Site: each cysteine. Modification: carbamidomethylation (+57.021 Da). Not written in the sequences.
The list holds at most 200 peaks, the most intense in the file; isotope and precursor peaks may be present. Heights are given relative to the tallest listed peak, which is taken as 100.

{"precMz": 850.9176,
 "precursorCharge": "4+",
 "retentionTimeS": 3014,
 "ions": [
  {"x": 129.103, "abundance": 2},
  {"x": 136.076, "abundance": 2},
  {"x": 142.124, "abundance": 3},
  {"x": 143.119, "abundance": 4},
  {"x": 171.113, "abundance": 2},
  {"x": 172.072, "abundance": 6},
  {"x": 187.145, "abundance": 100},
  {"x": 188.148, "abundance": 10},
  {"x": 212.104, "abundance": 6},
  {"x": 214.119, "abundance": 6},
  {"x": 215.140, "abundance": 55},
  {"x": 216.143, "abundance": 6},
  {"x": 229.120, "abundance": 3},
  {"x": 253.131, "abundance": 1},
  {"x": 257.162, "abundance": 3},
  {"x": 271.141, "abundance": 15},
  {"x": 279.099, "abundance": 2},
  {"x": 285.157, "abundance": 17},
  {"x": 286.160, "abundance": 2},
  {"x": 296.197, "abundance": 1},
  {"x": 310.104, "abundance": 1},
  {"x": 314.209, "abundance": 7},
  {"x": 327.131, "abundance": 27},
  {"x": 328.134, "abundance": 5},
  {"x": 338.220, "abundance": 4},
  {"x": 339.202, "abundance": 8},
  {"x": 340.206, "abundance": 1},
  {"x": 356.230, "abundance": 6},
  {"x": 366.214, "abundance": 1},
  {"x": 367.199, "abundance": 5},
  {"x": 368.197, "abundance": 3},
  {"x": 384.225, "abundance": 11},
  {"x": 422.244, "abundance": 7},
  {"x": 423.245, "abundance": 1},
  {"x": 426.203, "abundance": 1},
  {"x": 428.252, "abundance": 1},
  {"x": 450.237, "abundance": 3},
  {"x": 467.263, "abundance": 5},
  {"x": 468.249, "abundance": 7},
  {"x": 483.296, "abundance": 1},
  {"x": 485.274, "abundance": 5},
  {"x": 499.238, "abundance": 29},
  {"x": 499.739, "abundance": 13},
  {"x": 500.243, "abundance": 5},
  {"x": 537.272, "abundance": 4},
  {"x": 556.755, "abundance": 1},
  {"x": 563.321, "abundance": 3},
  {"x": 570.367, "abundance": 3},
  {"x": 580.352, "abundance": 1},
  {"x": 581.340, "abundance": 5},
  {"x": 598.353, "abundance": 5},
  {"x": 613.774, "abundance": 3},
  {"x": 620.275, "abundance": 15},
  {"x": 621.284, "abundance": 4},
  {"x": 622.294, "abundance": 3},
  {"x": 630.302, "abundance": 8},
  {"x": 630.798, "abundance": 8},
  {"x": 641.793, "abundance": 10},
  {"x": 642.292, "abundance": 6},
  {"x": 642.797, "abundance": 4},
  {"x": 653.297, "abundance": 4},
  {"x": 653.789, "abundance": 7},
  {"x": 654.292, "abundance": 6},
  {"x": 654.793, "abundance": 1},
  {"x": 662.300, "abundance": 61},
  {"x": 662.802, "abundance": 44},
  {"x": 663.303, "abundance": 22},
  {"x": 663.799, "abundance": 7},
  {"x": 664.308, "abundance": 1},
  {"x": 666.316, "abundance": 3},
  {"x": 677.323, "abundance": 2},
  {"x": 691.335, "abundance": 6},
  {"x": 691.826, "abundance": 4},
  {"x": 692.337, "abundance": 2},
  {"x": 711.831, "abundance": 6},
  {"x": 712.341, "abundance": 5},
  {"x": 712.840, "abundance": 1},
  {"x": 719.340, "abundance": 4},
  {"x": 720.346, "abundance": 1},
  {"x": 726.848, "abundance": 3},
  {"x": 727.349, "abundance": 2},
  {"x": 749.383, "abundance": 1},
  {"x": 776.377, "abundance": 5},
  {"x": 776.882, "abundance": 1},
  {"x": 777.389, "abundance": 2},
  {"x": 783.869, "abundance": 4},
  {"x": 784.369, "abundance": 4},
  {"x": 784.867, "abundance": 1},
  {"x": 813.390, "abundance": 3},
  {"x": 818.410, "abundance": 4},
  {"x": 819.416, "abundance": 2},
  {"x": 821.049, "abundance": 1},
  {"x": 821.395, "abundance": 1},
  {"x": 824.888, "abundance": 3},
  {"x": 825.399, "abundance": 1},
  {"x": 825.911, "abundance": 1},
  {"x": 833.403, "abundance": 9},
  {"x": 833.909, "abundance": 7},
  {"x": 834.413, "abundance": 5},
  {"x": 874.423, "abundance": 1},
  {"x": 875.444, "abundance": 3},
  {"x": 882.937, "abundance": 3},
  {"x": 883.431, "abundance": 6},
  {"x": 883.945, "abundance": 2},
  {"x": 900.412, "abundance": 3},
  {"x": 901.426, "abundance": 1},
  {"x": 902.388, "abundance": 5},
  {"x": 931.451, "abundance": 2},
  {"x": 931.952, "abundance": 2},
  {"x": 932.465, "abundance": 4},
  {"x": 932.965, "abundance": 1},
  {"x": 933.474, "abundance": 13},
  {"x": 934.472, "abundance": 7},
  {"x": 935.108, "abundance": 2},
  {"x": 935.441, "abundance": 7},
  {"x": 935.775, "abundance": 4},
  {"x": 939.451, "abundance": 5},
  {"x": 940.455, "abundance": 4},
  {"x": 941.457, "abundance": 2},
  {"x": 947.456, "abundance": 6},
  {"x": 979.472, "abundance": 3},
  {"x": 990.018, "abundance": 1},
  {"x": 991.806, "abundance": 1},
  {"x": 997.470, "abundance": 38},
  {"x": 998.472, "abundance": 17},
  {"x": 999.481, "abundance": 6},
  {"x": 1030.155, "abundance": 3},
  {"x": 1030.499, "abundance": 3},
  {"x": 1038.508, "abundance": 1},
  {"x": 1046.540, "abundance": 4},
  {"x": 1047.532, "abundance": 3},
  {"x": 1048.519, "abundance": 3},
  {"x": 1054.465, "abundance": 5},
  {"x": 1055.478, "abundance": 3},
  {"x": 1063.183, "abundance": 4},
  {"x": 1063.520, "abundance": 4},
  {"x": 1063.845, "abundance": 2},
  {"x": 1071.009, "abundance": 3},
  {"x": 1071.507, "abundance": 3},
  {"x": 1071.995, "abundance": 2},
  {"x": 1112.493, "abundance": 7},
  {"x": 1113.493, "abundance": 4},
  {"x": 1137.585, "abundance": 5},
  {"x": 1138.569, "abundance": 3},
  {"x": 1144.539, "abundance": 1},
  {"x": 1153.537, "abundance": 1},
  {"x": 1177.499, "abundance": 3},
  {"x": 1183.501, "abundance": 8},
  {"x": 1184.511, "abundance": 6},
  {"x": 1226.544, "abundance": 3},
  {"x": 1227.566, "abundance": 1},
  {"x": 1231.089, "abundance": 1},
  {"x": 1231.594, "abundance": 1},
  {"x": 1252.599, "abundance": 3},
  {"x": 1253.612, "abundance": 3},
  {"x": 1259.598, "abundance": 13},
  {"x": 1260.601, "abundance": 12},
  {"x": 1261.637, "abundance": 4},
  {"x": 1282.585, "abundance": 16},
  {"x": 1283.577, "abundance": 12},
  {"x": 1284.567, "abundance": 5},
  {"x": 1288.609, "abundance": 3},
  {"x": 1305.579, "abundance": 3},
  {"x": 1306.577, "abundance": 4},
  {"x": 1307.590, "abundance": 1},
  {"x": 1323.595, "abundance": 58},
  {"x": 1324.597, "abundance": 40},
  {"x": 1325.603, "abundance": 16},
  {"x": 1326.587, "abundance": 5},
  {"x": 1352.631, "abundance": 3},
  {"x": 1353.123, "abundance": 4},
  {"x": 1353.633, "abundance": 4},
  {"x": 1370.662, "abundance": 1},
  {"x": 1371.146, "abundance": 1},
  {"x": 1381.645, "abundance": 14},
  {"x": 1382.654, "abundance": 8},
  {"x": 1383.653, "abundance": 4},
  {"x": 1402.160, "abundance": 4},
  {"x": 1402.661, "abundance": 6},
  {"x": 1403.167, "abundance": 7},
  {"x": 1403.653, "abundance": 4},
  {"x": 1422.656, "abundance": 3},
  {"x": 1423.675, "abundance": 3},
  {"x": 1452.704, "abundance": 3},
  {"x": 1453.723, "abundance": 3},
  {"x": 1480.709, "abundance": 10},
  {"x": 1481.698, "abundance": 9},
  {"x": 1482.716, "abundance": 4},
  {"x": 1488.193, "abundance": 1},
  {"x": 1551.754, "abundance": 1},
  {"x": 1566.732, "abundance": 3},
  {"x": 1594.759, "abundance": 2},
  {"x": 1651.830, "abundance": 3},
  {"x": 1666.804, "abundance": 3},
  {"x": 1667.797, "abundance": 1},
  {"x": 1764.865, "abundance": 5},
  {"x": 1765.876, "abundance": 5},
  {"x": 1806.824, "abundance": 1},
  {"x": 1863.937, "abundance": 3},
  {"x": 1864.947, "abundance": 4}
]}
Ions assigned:
| m/z | ion |
|---|---|
| 129.103 | y1-H2O |
| 136.076 | Imm-Y |
| 143.119 | internal-GI-CO |
| 171.113 | internal-GI |
| 172.072 | internal-NG |
| 187.145 | a2 |
| 188.148 | a2 iso1 |
| 212.104 | internal-PN |
| 214.119 | internal-VN |
| 215.140 | b2 |
| 216.143 | b2 iso1 |
| 229.120 | internal-VE |
| 271.141 | internal-VNG |
| 279.099 | internal-DY |
| 285.157 | internal-NGI |
| 286.160 | internal-NGI iso1 |
| 296.197 | b3-H2O |
| 314.209 | b3 |
| 327.131 | internal-PND |
| 328.134 | internal-PND iso1 |
| 384.225 | internal-IVNG |
| 422.244 | y3 |
| 423.245 | y3 iso1 |
| 426.203 | internal-VPND |
| 428.252 | b4 |
| 467.263 | b5-H2O |
| 468.249 | b5-NH3 |
| 485.274 | b5 |
| 499.238 | y8²⁺ |
| 499.739 | y8²⁺ iso1 |
| 500.243 | y8²⁺ iso2 |
| 537.272 | y4 |
| 556.755 | y9²⁺ |
| 570.367 | a6 |
| 580.352 | b6-H2O |
| 581.340 | b6-NH3 |
| 598.353 | b6 |
| 613.774 | y10²⁺ |
| 620.275 | internal-PPFYD |
| 621.284 | internal-PPFYD iso1 |
| 622.294 | internal-PFYDV |
| 630.302 | y11-CH4SO²⁺ |
| 653.297 | y11-H2O²⁺ |
| 653.789 | y11-NH3²⁺ |
| 654.292 | y11-NH3²⁺ iso1 |
| 654.793 | y11-NH3²⁺ iso2 |
| 662.300 | y11²⁺ |
| 662.802 | y11²⁺ iso1 |
| 663.303 | y11²⁺ iso2 |
| 663.799 | y11²⁺ iso3 |
| 666.316 | y5 |
| 711.831 | y12²⁺ |
| 719.340 | internal-PPFYDV |
| 720.346 | internal-PPFYDV iso1 |
| 749.383 | y6-CH4SO |
| 813.390 | y6 |
| 900.412 | y7 |
| 931.451 | b16-H2O²⁺ |
| 931.952 | b16-NH3²⁺ |
| 933.474 | y8-CH4SO |
| 934.472 | y8-CH4SO iso1 |
| 935.108 | y23³⁺ |
| 979.472 | y8-H2O |
| 990.018 | b17²⁺ |
| 991.806 | y25³⁺ |
| 997.470 | y8 |
| 998.472 | y8 iso1 |
| 999.481 | y8 iso2 |
| 1071.009 | y18²⁺ |
| 1071.507 | y18²⁺ iso1 |
| 1112.493 | y9 |
| 1113.493 | y9 iso1 |
| 1226.544 | y10 |
| 1259.598 | y11-CH4SO |
| 1260.601 | y11-CH4SO iso1 |
| 1305.579 | y11-H2O |
| 1306.577 | y11-NH3 |
| 1307.590 | y11-NH3 iso1 |
| 1323.595 | y11 |
| 1324.597 | y11 iso1 |
| 1325.603 | y11 iso2 |
| 1352.631 | y22²⁺ |
| 1353.123 | y22²⁺ iso1 |
| 1353.633 | y22²⁺ iso2 |
| 1402.160 | y23²⁺ |
| 1402.661 | y23²⁺ iso1 |
| 1403.167 | y23²⁺ iso2 |
| 1422.656 | y12 |
| 1423.675 | b25-H2O²⁺ |
Ranked matches: {"TIVNGIVEDYRPPFYDVVPNDPSFEDM[Oxidation]KK": "firm, 99%"}
Formula: C154H230N36O49S | Protein's organism: Homo sapiens | Residues whose order the peaks leave open: T1-I2, E8-R11, P12-V17, M27-K29

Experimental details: Taxonomy: Homo sapiens. The protease here was trypsin. For these spectra the fragmentation method was HCD.